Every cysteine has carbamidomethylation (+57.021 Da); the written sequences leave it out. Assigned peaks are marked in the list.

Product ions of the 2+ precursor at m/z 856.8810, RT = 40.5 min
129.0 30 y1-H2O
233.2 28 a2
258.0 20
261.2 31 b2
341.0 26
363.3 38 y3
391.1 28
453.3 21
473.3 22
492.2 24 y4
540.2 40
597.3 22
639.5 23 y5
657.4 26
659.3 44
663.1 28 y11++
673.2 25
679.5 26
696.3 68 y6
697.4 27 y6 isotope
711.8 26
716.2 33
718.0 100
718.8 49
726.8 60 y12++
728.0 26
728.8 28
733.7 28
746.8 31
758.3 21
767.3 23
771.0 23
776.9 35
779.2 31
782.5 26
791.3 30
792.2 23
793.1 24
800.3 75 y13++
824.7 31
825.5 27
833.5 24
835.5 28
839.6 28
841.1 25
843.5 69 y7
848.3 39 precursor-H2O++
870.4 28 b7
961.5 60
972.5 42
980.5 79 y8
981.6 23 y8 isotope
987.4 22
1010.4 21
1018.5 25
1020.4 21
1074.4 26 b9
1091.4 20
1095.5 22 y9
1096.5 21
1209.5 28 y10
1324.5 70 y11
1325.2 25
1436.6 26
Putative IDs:
1. LFQDNDHFGFESEK: firm, 99%
Modifications: none | Molecular formula: C77H105N19O26 | Calculated monoisotopic mass: 1711.7478 Da | Intensity explained: 38% | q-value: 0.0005 | Observed mass: 1711.747 Da | Order not fixed by the main ion series: S12-K14

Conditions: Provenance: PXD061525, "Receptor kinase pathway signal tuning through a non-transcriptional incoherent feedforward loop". The sample analysed here came from Arabidopsis thaliana. Conditions of this sample: treatment: CLE45 peptide; material: roots; dose: 20 nM; time: 3 h treatment; extract: anti-GFP immunoprecipitate, gel lane 15-250 kDa. The digesting enzyme was trypsin. Measured on Orbitrap Fusion. MS2 resolution: low (0.5 m/z tolerance).